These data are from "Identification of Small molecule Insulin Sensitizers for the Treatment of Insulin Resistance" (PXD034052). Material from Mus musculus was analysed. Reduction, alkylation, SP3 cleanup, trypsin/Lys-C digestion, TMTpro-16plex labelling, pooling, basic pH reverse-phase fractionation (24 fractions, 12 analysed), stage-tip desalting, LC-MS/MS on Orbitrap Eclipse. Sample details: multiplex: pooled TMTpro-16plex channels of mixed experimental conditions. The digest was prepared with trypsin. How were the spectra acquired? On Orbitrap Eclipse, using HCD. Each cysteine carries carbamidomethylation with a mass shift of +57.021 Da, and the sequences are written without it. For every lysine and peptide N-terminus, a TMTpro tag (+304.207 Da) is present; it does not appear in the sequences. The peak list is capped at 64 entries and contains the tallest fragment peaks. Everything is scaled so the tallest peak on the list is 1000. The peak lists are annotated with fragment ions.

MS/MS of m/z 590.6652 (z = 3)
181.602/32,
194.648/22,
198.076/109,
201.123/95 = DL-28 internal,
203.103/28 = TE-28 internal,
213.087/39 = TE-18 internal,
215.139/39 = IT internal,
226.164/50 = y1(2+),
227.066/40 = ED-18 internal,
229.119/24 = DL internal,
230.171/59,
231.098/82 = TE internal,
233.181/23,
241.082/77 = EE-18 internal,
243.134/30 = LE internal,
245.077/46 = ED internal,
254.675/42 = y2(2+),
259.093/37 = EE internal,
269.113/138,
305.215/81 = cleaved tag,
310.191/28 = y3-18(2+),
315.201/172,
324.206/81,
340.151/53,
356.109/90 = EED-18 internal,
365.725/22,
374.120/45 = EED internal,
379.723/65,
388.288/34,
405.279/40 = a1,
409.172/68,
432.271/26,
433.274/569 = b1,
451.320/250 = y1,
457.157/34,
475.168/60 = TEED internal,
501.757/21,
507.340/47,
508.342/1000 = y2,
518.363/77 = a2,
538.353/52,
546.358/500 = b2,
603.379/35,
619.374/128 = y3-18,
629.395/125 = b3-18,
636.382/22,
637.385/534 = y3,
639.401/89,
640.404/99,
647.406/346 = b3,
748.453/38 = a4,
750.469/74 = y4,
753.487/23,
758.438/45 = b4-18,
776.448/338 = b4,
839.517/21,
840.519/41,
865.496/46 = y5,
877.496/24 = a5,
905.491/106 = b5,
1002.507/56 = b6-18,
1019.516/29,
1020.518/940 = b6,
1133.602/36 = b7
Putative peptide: QITEEDLEGK
Estimated confidence: confident, 99%
Precursor error: +1.9 ppm; Intensity explained: 81%; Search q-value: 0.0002; Precursor neutral mass: 1768.974 Da; Order taken from the database: none